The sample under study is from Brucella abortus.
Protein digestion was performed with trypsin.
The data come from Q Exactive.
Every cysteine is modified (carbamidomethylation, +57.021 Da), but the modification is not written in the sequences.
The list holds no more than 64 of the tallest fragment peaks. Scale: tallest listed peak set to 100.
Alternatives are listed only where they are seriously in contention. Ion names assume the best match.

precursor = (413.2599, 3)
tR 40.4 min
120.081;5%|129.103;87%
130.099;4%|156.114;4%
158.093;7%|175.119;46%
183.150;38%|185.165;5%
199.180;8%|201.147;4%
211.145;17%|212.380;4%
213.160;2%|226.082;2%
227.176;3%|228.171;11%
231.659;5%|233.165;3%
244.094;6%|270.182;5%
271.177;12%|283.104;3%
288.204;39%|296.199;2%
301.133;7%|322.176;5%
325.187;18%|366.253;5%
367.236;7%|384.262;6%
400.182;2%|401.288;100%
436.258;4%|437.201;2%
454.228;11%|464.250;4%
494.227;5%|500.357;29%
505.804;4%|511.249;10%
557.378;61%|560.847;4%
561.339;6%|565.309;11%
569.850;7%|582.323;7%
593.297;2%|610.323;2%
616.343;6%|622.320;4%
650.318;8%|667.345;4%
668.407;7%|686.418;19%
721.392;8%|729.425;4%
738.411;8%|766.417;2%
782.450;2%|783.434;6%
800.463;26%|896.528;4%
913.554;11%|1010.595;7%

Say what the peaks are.
y3 = 401.288, y5 = 557.378, y1 = 175.119, y2 = 288.204, y4 = 500.357, y7 = 800.463, y6 = 686.418, int PLN = 325.187, b2-NH3 = 211.145, y2-NH3 = 271.177, b2 = 228.171, y8 = 913.554, int PLNE = 454.228, int PLNEG = 511.249, int LL-CO = 199.180, b7 = 738.411, b7-NH3 = 721.392, y9 = 1010.595, y6-H2O = 668.407, y10 2+ = 569.850, y1-NH3 = 158.093, int NE = 244.094, y10-NH3 2+ = 561.339, y3-NH3 = 384.262, y7-NH3 = 783.434, int VL-CO = 185.165, int GVL = 270.182, y9 2+ = 505.804, y8-NH3 = 896.528, y10-H2O 2+ = 560.847, y3 2+ = 201.147, int LL = 227.176, int VL = 213.160, int PLNEGV = 610.323, int NEGV = 400.182, y7-H2O = 782.450, int NE-H2O = 226.082

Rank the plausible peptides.
VKPLNEGVLLR
Reliability: firm, 99%

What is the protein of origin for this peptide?
Riboflavin synthase (ribE, Q2YN92), residues 15 to 25.

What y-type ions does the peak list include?
y1, y2, y3, y4, y5, y6, y7, y8, y9 and y10.

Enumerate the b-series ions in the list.
b2 and b7.